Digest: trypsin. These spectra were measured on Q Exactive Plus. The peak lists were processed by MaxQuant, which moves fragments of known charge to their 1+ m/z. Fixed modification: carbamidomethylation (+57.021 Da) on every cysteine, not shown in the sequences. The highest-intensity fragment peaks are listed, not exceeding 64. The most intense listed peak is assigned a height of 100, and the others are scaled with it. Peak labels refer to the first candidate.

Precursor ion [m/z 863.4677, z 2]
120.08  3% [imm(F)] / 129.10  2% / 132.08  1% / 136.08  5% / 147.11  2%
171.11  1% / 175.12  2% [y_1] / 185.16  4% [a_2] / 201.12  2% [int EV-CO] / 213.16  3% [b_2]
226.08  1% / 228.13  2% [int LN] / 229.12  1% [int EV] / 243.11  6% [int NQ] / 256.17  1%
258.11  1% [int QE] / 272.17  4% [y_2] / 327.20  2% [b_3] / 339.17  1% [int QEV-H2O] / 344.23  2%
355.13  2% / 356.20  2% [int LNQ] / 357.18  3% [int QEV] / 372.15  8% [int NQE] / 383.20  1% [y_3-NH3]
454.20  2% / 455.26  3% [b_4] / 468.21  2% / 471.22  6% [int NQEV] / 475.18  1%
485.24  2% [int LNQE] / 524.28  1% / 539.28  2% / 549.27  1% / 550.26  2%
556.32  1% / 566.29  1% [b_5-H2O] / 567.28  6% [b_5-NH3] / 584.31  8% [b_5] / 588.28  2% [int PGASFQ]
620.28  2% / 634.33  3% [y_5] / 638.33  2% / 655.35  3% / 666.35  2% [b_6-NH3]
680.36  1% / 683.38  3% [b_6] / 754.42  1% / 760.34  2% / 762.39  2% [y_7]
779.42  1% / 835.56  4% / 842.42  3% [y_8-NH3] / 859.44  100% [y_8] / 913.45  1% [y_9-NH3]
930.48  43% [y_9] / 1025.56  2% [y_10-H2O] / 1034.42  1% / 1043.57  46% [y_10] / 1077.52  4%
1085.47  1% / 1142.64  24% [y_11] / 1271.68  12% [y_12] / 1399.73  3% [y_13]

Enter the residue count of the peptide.
The peptide is 16 residues long.

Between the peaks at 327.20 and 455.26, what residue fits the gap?
The match is glutamine (Q): gap 128.06, residue mass 128.06.

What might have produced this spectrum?
VLNQEVLAPGASFQPR [99%]

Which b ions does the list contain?
b2, b3, b4, b5 and b6.

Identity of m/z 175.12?
The m/z 175.12 peak is y_1, meaning the last residue (R), charge 1+.

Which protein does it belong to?
Pirin family protein (WP5S18C02_43110, A0A6S5KDK5), residues 42 to 57 (other genes whose proteins hold it: 8).

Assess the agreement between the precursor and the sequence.
The m/z calculates to 863.4678, so the error is -0.1 ppm.